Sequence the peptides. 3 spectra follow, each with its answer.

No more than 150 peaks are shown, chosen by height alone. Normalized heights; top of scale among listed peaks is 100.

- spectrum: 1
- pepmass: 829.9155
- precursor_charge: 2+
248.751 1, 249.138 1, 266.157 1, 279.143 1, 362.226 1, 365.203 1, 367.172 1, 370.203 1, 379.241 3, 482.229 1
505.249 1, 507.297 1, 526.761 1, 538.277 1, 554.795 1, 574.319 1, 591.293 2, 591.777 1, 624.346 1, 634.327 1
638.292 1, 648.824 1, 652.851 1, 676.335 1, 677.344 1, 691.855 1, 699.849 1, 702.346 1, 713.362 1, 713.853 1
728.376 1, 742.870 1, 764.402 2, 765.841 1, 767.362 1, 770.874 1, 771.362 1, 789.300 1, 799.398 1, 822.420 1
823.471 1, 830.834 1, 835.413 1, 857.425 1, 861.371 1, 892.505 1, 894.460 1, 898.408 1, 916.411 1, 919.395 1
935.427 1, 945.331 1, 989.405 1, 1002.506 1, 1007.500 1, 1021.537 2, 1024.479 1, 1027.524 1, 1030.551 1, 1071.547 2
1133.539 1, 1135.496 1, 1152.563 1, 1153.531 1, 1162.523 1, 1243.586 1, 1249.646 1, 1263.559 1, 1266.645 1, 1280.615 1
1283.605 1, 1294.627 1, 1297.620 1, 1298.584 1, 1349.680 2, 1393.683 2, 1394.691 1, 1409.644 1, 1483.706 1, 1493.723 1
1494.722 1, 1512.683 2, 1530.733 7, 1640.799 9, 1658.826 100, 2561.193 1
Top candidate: KHLQQEKEC[Carbamidomethyl]LMSK
Confidence: 90%
PTMs: carbamidomethylation on C9 | Formula: C69H119N21O22S2 | Error: -7.0 ppm | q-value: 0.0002 | Neutral mass: 1657.816 Da
Assigned peaks:
mz,ion
249.138,b2-NH3
266.157,b2
379.241,b3
507.297,b4
591.293,b9++
638.292,y5
713.362,b11++
764.402,b6
892.505,b7
1021.537,b8
1024.479,y8
1135.496,y9-NH3
1263.559,y10-NH3
1280.615,y10
1294.627,b10
1393.683,y11
1394.691,y11 13C
1530.733,y12
1658.826,precursor

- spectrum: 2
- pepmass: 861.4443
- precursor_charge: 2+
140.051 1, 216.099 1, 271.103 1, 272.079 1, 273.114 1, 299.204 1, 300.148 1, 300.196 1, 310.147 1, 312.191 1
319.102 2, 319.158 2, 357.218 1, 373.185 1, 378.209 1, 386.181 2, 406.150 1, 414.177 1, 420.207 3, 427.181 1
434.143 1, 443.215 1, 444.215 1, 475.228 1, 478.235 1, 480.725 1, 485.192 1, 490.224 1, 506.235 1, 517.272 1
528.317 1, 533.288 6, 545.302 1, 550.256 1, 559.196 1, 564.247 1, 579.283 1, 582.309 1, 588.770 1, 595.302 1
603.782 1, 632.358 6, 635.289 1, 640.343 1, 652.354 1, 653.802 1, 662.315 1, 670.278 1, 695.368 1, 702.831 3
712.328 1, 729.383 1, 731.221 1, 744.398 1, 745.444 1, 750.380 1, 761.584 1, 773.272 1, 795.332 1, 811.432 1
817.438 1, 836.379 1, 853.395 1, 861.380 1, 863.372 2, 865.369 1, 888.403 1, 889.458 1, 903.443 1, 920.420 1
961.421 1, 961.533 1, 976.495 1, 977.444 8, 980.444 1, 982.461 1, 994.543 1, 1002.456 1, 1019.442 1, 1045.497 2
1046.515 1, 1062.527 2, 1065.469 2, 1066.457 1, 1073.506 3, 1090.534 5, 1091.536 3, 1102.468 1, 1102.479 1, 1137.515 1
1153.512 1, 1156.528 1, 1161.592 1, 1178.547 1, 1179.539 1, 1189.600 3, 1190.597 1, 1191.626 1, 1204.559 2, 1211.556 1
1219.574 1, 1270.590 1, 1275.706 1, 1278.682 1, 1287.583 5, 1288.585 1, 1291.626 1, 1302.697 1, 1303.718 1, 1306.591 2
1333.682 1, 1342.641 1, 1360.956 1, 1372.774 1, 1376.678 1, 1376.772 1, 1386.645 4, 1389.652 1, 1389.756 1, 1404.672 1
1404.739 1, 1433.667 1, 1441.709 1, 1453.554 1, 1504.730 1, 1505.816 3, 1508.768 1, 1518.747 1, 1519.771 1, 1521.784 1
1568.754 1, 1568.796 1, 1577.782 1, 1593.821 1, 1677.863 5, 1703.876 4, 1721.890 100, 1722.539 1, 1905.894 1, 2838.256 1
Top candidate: TDRAPC[Carbamidomethyl]YLIVLTDGK
Confidence: 99%
PTMs: carbamidomethylation on C6 | Formula: C75H124N20O24S | Error: -4.5 ppm | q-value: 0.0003 | Neutral mass: 1720.874 Da
Assigned peaks:
mz,ion
319.158,y3
373.185,b3
420.207,y4
444.215,b4
533.288,y5
582.309,y10-H2O++
595.302,b10++
632.358,y6
744.398,y13-H2O++
745.444,y7
977.444,b8
1073.506,b9-NH3
1090.534,b9
1091.536,b9 13C
1189.600,b10
1190.597,b10 13C
1278.682,y11
1302.697,b11
1505.816,y13
1518.747,b13
1721.890,precursor

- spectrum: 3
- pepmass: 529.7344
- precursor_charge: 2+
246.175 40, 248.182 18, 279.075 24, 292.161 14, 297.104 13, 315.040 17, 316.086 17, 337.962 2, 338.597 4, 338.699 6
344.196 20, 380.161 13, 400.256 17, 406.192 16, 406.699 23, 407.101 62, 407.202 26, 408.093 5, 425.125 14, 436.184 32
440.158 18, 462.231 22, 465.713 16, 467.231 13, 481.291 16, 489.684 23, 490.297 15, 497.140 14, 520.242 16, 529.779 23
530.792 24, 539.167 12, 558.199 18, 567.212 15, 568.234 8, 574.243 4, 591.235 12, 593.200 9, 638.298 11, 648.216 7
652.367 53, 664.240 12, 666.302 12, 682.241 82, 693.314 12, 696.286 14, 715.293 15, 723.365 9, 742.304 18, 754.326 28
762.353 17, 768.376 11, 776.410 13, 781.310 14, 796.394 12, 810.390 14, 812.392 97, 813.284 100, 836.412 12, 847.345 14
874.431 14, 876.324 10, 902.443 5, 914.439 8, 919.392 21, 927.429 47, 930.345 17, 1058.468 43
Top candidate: MDC[Carbamidomethyl]YKDVK
Confidence: 98%
PTMs: carbamidomethylation on C3 | Formula: C44H71N11O15S2 | Error: -2.8 ppm | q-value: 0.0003 | Neutral mass: 1057.454 Da
Assigned peaks:
mz,ion
246.175,y2
406.699,y6++
407.101,b3
652.367,y5
812.392,y6
813.284,b6
927.429,y7

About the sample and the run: The analysed material came from Mus musculus. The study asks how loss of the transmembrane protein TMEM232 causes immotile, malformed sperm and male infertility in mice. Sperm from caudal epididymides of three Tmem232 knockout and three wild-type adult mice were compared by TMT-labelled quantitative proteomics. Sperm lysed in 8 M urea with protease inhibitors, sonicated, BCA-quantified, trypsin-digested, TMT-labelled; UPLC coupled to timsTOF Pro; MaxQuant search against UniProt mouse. The digest was prepared with trypsin. The measurements were made on timsTOF Pro. Fragment m/z values are singly charged equivalents where a charge could be assigned, and as recorded otherwise.